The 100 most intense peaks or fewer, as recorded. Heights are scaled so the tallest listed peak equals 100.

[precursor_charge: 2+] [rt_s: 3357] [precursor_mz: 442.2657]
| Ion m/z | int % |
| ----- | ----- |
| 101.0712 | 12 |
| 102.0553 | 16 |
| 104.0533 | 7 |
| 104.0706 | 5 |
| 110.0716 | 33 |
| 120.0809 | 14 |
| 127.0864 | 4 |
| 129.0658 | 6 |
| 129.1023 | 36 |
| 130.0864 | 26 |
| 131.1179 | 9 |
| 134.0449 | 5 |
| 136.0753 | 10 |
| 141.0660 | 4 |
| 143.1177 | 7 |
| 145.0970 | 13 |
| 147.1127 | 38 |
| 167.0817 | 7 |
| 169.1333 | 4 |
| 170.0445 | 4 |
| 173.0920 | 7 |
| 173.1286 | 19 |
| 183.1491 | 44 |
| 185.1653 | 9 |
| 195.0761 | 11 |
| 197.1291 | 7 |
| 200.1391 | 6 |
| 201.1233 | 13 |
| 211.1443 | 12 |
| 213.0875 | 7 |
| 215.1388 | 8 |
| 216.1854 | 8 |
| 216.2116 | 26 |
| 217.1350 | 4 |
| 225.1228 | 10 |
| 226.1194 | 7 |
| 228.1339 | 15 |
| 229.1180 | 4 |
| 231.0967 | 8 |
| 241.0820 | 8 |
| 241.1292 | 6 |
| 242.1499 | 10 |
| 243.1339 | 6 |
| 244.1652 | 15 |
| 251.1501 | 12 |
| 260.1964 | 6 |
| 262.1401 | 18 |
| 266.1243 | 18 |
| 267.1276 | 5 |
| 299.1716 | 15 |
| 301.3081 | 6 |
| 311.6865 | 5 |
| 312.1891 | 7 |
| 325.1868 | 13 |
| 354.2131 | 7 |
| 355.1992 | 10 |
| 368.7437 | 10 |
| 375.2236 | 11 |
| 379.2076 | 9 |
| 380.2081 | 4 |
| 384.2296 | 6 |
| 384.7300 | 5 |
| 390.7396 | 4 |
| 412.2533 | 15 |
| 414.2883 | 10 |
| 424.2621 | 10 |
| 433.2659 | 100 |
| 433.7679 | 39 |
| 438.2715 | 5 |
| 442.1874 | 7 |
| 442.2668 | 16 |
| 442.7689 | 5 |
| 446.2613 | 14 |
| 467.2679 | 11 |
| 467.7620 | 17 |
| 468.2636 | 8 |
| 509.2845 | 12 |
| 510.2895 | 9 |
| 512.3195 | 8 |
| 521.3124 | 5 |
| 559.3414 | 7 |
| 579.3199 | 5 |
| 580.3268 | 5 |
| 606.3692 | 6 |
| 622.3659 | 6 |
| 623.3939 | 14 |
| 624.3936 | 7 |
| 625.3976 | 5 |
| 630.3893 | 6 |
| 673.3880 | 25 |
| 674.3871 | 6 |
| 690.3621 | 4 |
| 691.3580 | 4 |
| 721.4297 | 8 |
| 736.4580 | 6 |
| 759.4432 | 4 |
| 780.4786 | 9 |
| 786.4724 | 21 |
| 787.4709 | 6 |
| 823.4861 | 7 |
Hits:
1. PLNIAIDK - 99%
Mods: none
Molecular formula: C40H70N10O12
Theoretical neutral mass: 882.5175 Da
Mass error: -0.7 ppm
Matched intensity: 29%
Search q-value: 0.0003
Species: Mus musculus
Observed mass: 882.517 Da
Order not fixed by the main ion series: none
Ions assigned:
- a(2), 183.1491
- y(1), 147.1127
- y(1)-H2O, 129.1023
- y(1)-NH3, 130.0864
- y(6), 673.3880
- y(7), 786.4724
- y(2), 262.1401
- parent++, 442.2668
- internal LNIA, 412.2533
- internal NIA, 299.1716
- y(4), 446.2613
- b(3), 325.1868
- b(2), 211.1443
- y(3), 375.2236
- y(5), 559.3414
- y(6) M+1, 674.3871
- y(7) M+1, 787.4709
- b(4), 438.2715
- parent++ M+1, 442.7689

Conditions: organism=Mus musculus. Enzymatic digestion was performed using trypsin. Acquisition: HCD on Q Exactive HF.